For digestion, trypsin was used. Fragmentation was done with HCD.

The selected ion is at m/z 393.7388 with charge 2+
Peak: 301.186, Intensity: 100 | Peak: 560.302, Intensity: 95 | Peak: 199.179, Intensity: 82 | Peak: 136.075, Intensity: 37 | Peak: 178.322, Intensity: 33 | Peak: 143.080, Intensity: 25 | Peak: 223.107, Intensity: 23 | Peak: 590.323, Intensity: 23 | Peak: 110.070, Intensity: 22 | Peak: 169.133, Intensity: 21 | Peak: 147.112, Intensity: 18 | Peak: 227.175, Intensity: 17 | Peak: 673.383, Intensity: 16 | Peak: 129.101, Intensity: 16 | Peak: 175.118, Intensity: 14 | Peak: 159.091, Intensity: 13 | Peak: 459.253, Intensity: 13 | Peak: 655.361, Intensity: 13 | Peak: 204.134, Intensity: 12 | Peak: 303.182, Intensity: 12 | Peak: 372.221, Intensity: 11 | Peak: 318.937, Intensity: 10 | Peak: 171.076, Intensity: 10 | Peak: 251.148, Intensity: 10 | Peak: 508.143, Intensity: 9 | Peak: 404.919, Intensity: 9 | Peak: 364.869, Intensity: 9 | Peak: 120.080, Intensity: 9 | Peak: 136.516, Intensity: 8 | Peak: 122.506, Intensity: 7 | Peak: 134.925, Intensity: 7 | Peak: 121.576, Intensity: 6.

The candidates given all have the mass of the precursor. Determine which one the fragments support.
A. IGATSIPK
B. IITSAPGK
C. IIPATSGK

B - IITSAPGK.

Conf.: secure, 99%
Peaks accounted for:
129.10,y1-H2O
147.11,y1
199.18,a2
204.13,y2
227.18,b2
301.19,y3
372.22,y4
459.25,y5
560.30,y6
673.38,y7